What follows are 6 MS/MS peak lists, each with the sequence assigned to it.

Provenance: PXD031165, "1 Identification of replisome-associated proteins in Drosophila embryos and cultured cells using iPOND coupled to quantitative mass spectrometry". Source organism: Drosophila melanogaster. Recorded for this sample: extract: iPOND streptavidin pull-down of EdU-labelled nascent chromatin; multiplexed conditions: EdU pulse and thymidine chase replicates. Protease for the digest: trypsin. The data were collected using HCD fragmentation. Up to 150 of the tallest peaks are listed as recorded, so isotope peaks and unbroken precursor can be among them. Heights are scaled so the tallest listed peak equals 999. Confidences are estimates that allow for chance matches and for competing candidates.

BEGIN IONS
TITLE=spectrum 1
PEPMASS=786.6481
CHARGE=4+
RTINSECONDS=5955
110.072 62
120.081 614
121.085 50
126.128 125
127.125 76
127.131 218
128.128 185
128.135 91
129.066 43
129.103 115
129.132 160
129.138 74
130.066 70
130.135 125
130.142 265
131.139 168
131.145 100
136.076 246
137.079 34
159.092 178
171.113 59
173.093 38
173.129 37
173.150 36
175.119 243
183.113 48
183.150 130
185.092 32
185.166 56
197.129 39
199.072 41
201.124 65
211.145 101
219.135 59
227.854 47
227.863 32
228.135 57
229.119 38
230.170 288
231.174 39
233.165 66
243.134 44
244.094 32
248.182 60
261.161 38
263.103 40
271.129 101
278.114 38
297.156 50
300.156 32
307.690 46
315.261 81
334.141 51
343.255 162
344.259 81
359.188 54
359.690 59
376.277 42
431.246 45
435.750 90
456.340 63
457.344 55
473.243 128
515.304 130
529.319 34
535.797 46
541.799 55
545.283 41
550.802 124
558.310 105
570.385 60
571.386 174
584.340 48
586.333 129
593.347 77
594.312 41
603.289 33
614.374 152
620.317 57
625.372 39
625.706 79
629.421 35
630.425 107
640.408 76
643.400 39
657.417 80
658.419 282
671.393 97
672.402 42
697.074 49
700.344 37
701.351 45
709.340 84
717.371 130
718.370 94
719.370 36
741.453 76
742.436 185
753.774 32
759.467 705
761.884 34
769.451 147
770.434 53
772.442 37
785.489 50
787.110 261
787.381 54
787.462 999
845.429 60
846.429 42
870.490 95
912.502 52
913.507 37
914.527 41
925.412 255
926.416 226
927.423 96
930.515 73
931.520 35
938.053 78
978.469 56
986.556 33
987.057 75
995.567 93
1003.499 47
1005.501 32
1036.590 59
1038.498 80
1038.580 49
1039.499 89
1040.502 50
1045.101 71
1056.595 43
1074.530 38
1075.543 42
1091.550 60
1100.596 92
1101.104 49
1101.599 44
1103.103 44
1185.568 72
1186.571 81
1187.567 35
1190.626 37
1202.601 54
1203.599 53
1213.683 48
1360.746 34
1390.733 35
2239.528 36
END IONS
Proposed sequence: (tmt)-SNYDTDLFVPLFDAIQAGTGAPPYQGR selected as M+1 [99%]
Monoisotopic mass: 3141.5610 Da
Residues whose order the peaks leave open: S1-N2, T5-D6, V9-I15, G18-T19, G20-A21, P23-G26
Peak labels: 120.08 imm F, 121.09 imm F 13C, 126.13 reporter, 127.13 reporter, 127.13 reporter, 128.13 reporter, 128.14 reporter, 129.13 reporter, 129.14 reporter, 130.14 reporter, 130.14 reporter, 131.14 reporter, 131.15 reporter, 136.08 imm Y, 137.08 imm Y 13C, 175.12 y1, 230.17 cleaved tag, 231.17 cleaved tag 13C, 300.16 int. DAI, 334.14 int. FDA, 359.19 y6^2+, 359.69 y6^2+ 13C, 431.25 b2, 473.24 int. PLFD, 594.31 b3, 603.29 y5-NH3, 620.32 y5, 700.34 y6-NH3, 701.35 y6-NH3 13C, 709.34 b4, 717.37 y6, 718.37 y6 13C, 719.37 y6 13C2, 845.43 y8, 846.43 y8 13C, 925.41 b6, 926.42 b6 13C, 927.42 b6 13C2, 1003.50 y10, 1038.50 b7, 1039.50 b7 13C, 1040.50 b7 13C2, 1074.53 y11, 1075.54 y11 13C, 1185.57 b8, 1186.57 b8 13C, 1187.57 b8 13C2, 1202.60 y12, 1203.60 y12 13C

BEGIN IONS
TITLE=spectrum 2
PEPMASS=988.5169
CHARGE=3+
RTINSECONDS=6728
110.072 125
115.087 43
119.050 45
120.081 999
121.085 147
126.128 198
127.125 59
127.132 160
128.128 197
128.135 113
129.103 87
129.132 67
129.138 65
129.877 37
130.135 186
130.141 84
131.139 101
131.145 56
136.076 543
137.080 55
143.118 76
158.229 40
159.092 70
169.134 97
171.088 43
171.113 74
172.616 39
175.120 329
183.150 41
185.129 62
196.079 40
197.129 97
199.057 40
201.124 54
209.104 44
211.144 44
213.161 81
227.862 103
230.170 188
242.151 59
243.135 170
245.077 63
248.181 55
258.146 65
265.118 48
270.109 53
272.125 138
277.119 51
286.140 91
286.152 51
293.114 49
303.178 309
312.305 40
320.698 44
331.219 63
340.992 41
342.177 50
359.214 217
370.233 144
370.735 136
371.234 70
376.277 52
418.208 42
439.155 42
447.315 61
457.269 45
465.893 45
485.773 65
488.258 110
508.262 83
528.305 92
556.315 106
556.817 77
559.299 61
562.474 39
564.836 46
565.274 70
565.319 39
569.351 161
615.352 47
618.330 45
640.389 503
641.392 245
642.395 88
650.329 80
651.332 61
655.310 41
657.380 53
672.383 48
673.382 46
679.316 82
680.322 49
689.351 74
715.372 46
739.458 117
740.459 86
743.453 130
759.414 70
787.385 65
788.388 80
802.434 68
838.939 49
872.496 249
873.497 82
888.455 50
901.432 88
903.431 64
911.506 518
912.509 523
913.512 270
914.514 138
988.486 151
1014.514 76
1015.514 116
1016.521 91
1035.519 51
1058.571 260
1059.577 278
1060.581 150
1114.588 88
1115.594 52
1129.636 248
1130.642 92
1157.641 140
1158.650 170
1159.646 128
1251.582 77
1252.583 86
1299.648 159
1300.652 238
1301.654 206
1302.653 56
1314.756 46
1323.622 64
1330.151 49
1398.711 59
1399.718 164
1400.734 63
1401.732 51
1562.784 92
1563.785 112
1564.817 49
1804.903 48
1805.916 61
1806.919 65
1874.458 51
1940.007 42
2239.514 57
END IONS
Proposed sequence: (tmt)-EPIAVGDFVIEYVGEVINHAEFQR selected as M+3 [98%]
Monoisotopic mass: 2959.5283 Da
Protein match: Nuclear receptor binding SET domain protein (NSD, Q8MT36)
Protein positions: 1252-1275
Residues whose order the peaks leave open: P2-I3, G6-D7, I10-Y12, G14-V16, A20-F22
Peak labels: 110.07 imm H, 120.08 imm F, 121.09 imm F 13C, 126.13 reporter, 127.13 reporter, 127.13 reporter, 128.13 reporter, 128.14 reporter, 129.13 reporter, 129.14 reporter, 130.14 reporter, 130.14 reporter, 131.14 reporter, 131.15 reporter, 136.08 imm Y, 137.08 imm Y 13C, 143.12 int. AV-CO, 171.11 int. AV, 175.12 y1, 183.15 int. PI-CO, 185.13 int. IA, 209.10 int. HA, 211.14 int. PI, 213.16 int. VI, 230.17 cleaved tag, 243.14 int. IE, 265.12 int. EY-CO, 272.13 int. VGD, 277.12 int. EF, 286.14 int. VGE, 286.15 y2-NH3, 293.11 int. EY, 303.18 y2, 331.22 a1, 359.21 b1, 569.35 b3, 640.39 b4, 641.39 b4 13C, 642.40 b4 13C2, 650.33 y5, 651.33 y5 13C, 739.46 b5, 740.46 b5 13C, 787.39 y6, 788.39 y6 13C, 901.43 y7, 911.51 b7, 912.51 b7 13C, 913.51 b7 13C2, 914.51 b7 13C3, 1014.51 y8, 1015.51 y8 13C, 1016.52 y8 13C2, 1058.57 b8, 1059.58 b8 13C, 1060.58 b8 13C2, 1157.64 b9, 1158.65 b9 13C, 1159.65 b9 13C2, 1299.65 y11, 1300.65 y11 13C, 1301.65 y11 13C2, 1302.65 y11 13C3, 1398.71 y12, 1399.72 y12 13C

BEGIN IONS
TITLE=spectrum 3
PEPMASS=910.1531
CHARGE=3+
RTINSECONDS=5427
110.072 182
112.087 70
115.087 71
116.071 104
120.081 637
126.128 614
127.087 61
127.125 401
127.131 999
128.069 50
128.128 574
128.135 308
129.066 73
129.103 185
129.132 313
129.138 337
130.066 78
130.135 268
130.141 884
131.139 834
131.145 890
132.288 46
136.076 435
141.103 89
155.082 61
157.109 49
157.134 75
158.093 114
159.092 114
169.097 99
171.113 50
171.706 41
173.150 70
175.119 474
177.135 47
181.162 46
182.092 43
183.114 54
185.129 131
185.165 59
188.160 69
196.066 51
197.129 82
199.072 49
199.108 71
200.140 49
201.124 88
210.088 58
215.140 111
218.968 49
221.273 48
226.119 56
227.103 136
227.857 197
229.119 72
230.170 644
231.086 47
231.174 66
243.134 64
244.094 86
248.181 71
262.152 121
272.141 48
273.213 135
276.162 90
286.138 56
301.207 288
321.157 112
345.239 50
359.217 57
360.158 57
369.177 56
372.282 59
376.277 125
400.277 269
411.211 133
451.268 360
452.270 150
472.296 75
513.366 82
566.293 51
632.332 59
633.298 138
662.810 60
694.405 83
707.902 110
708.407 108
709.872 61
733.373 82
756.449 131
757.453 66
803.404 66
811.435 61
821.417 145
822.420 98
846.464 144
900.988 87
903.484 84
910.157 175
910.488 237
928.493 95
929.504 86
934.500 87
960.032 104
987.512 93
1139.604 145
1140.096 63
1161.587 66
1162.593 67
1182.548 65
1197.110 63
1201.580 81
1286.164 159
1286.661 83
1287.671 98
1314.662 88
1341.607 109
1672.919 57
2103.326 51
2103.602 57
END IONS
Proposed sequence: (tmt)-AVLQDGDEK(tmt)IFNEMLDLYR selected as M+1 [95%]; else (tmt)-AVLQDGDEK(tmt)IFN(deam)EMLDLYR [5%]
Monoisotopic mass: 2726.4355 Da
Residues whose order the peaks leave open: Q4-D5, G6-D7, E8-K9, I10-L15, L17-Y18
Peak labels for the leading candidate: 112.09 imm R-NH3, 120.08 imm F, 126.13 reporter, 127.13 reporter, 127.13 reporter, 128.13 reporter, 128.14 reporter, 129.13 reporter, 129.14 reporter, 130.14 reporter, 130.14 reporter, 131.14 reporter, 131.15 reporter, 136.08 imm Y, 157.11 y1-H2O, 158.09 y1-NH3, 175.12 y1, 230.17 cleaved tag, 231.17 cleaved tag 13C, 273.21 a1, 301.21 b1, 321.16 y2-NH3, 360.16 int. MLD, 372.28 a2, 400.28 b2, 451.27 y3, 452.27 y3 13C, 513.37 b3, 566.29 y4, 707.90 b9^2+, 708.41 b9^2+ 13C, 756.45 b5, 757.45 b5 13C, 928.49 b7

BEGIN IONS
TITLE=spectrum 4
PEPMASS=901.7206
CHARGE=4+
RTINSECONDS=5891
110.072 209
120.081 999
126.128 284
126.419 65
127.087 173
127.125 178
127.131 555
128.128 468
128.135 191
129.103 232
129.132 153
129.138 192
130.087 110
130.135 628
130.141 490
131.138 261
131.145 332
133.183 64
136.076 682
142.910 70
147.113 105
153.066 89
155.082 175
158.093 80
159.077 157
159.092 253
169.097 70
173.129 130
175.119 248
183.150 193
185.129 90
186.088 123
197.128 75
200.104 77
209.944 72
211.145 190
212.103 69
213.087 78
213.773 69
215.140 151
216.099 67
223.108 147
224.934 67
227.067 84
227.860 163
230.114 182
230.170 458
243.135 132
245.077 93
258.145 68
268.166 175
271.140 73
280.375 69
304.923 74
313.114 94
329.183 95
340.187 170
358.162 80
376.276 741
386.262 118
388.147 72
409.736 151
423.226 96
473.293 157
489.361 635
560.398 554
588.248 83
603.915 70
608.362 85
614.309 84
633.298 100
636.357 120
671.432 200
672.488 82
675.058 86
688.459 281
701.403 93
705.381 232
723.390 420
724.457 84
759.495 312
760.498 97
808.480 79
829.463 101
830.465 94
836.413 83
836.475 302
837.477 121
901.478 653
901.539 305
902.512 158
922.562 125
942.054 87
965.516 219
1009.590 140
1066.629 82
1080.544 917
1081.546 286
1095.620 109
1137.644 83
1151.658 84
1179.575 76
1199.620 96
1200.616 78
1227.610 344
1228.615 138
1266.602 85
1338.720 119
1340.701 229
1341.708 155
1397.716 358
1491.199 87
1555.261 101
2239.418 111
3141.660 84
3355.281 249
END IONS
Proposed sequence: (tmt)-GVSYSIEDFLGPLETVEQANSGASYAQALK(tmt) selected as M+1 [85%]; else (tmt)-GVSYSIEDFLGPLETVEQAN(deam)SGASYAQALK(tmt) [15%]
Monoisotopic mass: 3601.8558 Da
Residues whose order the peaks leave open: G1-V2, P12-Q18, N20-S21, G22-A23
Peak labels for the leading candidate: 120.08 imm F, 126.13 reporter, 127.09 int. GP-CO, 127.13 reporter, 127.13 reporter, 128.13 reporter, 128.14 reporter, 129.13 reporter, 129.14 reporter, 130.14 reporter, 130.14 reporter, 131.14 reporter, 131.15 reporter, 136.08 imm Y, 155.08 int. GP, 158.09 int. AN-CO, 159.08 int. AS, 183.15 int. PL-CO, 185.13 int. AL, 186.09 int. AN, 200.10 int. QA, 211.15 int. PL, 215.14 int. IE-CO, 216.10 int. SGA, 227.07 int. ED-H2O, 230.17 cleaved tag, 243.14 int. IE, 245.08 int. ED, 268.17 int. LGP, 271.14 int. AQA, 340.19 int. PLE, 358.16 int. IED, 376.28 y1, 386.26 b2, 473.29 b3, 489.36 y2, 560.40 y3, 608.36 a4, 636.36 b4, 671.43 y4-NH3, 688.46 y4, 705.38 y12^2+, 723.39 b5, 759.50 y5, 760.50 y5 13C, 808.48 a6, 836.48 b6, 837.48 b6 13C, 901.48 precursor^4+, 922.56 y6, 965.52 b7, 1009.59 y7, 1080.54 b8, 1081.55 b8 13C, 1137.64 y9, 1199.62 a9, 1200.62 a9 13C, 1227.61 b9, 1228.62 b9 13C, 1338.72 y11, 1340.70 b10, 1341.71 b10 13C, 1397.72 b11

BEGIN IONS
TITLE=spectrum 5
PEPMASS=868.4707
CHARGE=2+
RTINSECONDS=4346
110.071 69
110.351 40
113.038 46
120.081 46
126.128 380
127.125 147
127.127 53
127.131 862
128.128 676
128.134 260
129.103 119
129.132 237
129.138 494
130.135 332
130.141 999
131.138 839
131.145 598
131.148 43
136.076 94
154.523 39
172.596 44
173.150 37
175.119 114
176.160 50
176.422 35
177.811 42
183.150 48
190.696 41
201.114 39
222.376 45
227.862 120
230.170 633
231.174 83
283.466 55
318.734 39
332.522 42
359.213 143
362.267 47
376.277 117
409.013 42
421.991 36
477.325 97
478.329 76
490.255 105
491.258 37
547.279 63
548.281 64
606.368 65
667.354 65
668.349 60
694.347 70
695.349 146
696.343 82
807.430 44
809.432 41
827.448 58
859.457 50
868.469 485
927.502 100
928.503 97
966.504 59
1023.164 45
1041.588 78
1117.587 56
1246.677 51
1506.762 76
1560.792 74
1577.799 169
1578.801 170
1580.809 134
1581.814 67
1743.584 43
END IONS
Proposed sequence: (tmt)-EMGFLTGYETK(tmt) selected as M+2 [90%]
Monoisotopic mass: 1732.9112 Da
Protein match: Coenzyme Q8 (Coq8, Q9VYI6)
Protein positions: 561-571
Residues whose order the peaks leave open: T6-Y8
Peak labels: 120.08 imm F, 126.13 reporter, 127.13 reporter, 127.13 reporter, 127.13 reporter, 128.13 reporter, 128.13 reporter, 129.13 reporter, 129.14 reporter, 130.14 reporter, 130.14 reporter, 131.14 reporter, 131.15 reporter, 131.15 reporter, 136.08 imm Y, 230.17 cleaved tag, 231.17 cleaved tag 13C, 359.21 b1, 376.28 y1, 477.33 y2, 490.26 b2, 491.26 b2 13C, 547.28 b3, 548.28 b3 13C, 606.37 y3, 694.35 b4, 695.35 b4 13C, 807.43 b5, 809.43 y5-NH3, 927.50 y6, 928.50 y6 13C

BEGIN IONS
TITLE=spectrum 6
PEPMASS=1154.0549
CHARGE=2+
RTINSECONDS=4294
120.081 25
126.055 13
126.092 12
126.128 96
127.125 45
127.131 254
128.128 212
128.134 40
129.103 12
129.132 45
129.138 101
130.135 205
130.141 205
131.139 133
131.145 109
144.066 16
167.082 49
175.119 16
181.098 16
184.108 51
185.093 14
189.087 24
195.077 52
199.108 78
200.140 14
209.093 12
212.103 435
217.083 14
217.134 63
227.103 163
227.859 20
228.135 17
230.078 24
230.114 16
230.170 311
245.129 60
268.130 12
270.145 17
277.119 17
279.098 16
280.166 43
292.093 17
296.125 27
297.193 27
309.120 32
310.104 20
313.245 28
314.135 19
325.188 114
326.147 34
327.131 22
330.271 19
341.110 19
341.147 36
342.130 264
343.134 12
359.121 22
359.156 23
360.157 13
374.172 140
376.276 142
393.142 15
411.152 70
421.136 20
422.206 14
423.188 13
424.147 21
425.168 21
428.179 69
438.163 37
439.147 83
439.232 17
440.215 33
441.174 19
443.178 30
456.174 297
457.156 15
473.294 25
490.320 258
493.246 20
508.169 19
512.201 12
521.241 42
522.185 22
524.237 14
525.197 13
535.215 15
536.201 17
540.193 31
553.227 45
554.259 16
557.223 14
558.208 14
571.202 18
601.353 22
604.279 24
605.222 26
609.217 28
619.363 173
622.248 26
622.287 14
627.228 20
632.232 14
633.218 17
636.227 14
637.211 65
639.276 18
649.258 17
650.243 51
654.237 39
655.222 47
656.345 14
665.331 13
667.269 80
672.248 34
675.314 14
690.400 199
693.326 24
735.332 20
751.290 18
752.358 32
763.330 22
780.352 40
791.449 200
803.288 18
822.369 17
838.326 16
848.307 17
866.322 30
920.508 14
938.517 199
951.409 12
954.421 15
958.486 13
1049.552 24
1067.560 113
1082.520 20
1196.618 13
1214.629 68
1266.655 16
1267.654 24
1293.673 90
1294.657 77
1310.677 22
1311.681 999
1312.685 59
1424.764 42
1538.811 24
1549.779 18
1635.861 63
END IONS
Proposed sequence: DTPEDNPNIPFEFTAENK(tmt) [99%]
Monoisotopic mass: 2306.0906 Da
Protein match: GH08937p (ND-24, Q7JYN2)
Protein positions: 63-80
Residues whose order the peaks leave open: D1-T2
Peak labels: 120.08 imm F, 126.13 reporter, 127.13 reporter, 127.13 reporter, 128.13 reporter, 128.13 reporter, 129.13 reporter, 129.14 reporter, 130.14 reporter, 130.14 reporter, 131.14 reporter, 131.15 reporter, 181.10 int. TP-H2O, 184.11 int. NP-CO, 189.09 a2, 199.11 int. TP, 200.14 int. NI-CO, 209.09 int. PE-H2O, 212.10 int. NP, 217.08 b2, 217.13 int. PF-CO, 227.10 int. PE, 228.14 int. NI, 230.08 int. DN, 230.17 cleaved tag, 245.13 int. PF, 277.12 int. FE, 296.13 b3-H2O, 314.14 b3, 325.19 int. PNI, 326.15 int. NPN, 327.13 int. DNP, 341.11 int. EDN-H2O, 342.13 int. PED, 343.13 int. PED 13C, 359.12 int. EDN, 374.17 int. PFE, 376.28 y1, 425.17 b4-H2O, 439.23 int. NPNI, 441.17 int. DNPN, 443.18 b4, 456.17 int. PEDN, 473.29 y2-NH3, 490.32 y2, 521.24 int. PFEF, 540.19 b5-H2O, 553.23 int. PEDNP, 558.21 b5, 601.35 y3-H2O, 619.36 y3, 622.29 int. PFEFT, 654.24 b6-H2O, 655.22 b6-NH3, 656.35 y9^2+, 667.27 int. PEDNPN, 672.25 b6, 690.40 y4, 693.33 int. PFEFTA, 751.29 b7-H2O, 791.45 y5, 866.32 b8-NH3, 920.51 y6-H2O, 938.52 y6, 1049.55 y7-H2O, 1067.56 y7, 1196.62 y8-H2O, 1214.63 y8, 1293.67 y9-H2O, 1294.66 y9-NH3, 1311.68 y9, 1312.69 y9 13C, 1424.76 y10, 1538.81 y11, 1635.86 y12